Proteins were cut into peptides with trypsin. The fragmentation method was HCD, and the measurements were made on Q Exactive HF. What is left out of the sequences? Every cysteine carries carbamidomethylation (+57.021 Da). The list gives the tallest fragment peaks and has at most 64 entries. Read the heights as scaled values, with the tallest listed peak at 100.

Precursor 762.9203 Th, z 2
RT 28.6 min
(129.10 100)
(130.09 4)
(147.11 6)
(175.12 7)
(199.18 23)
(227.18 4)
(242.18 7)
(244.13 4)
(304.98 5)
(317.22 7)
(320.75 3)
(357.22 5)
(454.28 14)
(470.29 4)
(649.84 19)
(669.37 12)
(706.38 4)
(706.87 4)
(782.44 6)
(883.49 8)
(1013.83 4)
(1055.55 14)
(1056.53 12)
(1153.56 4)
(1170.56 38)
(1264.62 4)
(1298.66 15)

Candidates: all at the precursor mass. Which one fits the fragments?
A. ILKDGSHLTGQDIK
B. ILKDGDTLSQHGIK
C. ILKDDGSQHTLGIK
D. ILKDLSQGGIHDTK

Selected: B, ILKDGDTLSQHGIK.

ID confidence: 99%
Matched peaks:
ion	m/z
y1-H2O	129.10
y11	1170.56
a2	199.18
y12++	649.84
y12	1298.66
y4	454.28
y10	1055.55
y6	669.37
y8	883.49
y3	317.22
y2-H2O	242.18
y1	147.11
y7	782.44
b2	227.18
int(KD)	244.13
y11-NH3	1153.56
y1-NH3	130.09
b4	470.29
y13++	706.38